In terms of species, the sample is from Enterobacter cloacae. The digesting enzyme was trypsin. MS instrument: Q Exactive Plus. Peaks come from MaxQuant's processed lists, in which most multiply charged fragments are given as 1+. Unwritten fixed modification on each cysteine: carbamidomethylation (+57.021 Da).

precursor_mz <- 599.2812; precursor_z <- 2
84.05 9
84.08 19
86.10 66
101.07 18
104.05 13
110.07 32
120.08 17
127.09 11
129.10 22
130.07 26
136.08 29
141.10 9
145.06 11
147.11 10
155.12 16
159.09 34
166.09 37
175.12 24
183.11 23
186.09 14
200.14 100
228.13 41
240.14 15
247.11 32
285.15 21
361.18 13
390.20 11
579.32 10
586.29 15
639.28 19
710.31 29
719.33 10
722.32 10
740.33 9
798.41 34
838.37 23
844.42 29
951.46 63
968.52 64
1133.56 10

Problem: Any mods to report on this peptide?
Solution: Yes. What should be reported: oxidation on M2.

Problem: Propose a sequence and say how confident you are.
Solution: VM[Oxidation]LQAYDEGR, probability 0.99

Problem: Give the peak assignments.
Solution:
86.10,Imm-L/I
951.46,y8
247.11,b2
710.31,y6
136.08,Imm-Y
175.12,y1
838.37,y7
183.11,b2-CH4SO
639.28,y5
101.07,Imm-Q
361.18,y3
104.05,Imm-M
84.05,Imm-E-H2O